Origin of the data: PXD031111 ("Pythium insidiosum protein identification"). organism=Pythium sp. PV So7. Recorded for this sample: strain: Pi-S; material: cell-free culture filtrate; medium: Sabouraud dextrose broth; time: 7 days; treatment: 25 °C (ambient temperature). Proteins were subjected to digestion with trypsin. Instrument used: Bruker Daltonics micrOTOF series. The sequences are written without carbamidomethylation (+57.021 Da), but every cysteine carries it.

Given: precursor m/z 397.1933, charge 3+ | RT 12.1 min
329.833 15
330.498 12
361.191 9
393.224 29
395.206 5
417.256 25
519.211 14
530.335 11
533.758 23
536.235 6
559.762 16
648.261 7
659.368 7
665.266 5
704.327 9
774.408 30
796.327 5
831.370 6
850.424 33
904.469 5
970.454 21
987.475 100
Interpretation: AMHEGRDFAR
Estimated probability: 0.99
Could also be: n/a
Elemental formula: C49H76N18O15S; Theoretical neutral mass: 1188.5458 Da; Error: +10.3 ppm; Cleavages seen: 5 of 9; Neutral mass: 1188.558 Da
Fragment matches: 393.224: y(3) | 361.191: y(6)++ | 850.424: y(7) | 987.475: y(8) | 559.762: y(9)++ | 970.454: y(8)-NH3